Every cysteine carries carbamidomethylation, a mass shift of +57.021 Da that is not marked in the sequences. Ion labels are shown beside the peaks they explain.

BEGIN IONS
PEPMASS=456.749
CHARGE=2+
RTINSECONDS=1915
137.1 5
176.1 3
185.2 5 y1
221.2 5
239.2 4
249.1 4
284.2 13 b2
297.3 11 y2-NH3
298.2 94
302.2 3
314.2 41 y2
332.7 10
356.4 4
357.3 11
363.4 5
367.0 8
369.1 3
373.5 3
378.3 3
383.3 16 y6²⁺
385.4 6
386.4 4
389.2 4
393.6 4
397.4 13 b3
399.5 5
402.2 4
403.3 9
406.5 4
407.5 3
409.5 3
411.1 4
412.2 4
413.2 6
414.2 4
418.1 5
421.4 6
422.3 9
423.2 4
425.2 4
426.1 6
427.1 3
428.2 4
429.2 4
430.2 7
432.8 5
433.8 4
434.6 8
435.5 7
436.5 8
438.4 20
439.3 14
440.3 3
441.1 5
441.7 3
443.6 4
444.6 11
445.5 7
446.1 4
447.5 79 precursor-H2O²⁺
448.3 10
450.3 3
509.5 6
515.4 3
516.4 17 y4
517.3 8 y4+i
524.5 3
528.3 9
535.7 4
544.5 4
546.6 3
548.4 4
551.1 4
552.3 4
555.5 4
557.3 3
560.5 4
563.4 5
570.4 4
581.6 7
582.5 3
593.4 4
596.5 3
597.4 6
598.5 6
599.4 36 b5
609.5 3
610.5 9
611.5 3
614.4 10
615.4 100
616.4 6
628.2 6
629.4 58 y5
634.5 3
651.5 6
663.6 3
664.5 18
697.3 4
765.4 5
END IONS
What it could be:
#1 FK(+8.01)ISDER(+10.01), 99%
Modified residues: a heavy SILAC label on K2 and a heavy SILAC label on R7
Explained intensity: 31%
Cleavages seen: 5 of 6
Protein match: Ribitol-5-phosphate cytidylyltransferase 1 (tarI1, Q99WW8)
Location: 68-74
Neutral mass: 911.483 Da
Order not shown by the fragments: S4-D5

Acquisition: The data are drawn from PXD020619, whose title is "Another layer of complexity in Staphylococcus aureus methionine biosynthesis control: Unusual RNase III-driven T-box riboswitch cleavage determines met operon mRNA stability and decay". The sample was taken from Staphylococcus aureus subsp. aureus str. Newman. Digestion protease: trypsin. Fragmentation by CID. Fragment masses are of low resolution, good to about 0.5 m/z.